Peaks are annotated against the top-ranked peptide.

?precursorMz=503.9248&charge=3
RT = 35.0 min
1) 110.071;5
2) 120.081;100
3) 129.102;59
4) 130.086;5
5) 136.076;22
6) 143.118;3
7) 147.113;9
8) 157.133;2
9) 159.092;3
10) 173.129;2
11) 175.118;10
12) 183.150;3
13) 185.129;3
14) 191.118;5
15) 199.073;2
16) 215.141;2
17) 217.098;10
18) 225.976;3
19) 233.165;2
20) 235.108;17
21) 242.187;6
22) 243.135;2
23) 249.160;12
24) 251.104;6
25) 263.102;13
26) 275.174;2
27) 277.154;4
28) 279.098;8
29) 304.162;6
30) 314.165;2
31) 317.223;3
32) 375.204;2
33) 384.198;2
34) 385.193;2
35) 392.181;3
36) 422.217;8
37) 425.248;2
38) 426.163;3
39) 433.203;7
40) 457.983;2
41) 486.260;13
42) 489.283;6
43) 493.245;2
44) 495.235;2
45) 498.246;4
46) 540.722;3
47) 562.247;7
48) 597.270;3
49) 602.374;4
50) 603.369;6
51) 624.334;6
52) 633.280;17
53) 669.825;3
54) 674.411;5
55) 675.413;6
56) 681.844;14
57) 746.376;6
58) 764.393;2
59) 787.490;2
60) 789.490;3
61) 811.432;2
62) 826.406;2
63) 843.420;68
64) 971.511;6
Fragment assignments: y1 (175.118); y2 (304.162); y3 (433.203); y4 (562.247); y5 (633.280); y6 (746.376); y7 (843.420); y7²⁺ (422.217); y8 (971.511); y8²⁺ (486.260); y10²⁺ (624.334); y11²⁺ (681.844); b2 (263.102); b3 (426.163); b6 (764.393); y7-NH3 (826.406); a2 (235.108); precursor-NH3³⁺ (498.246); int IA-CO (157.133); int IA (185.129); int LK (242.187); int YL-CO (249.160); int DY-CO (251.104); int YL (277.154); int DY (279.098); int DYL (392.181); imm F (120.081); imm Y (136.076)
Leading candidate: FDYLKPIAEEER
Match confidence: almost certain
Cleavages seen: 11 of 11; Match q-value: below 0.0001; Taxon: Scophthalmus maximus; Observed mass: 1508.753 Da; Stretches of unproven order: none

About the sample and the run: The sample was obtained from Scophthalmus maximus. Protein cleavage by trypsin. Fragmentation by HCD; spectra measured on Q Exactive HF.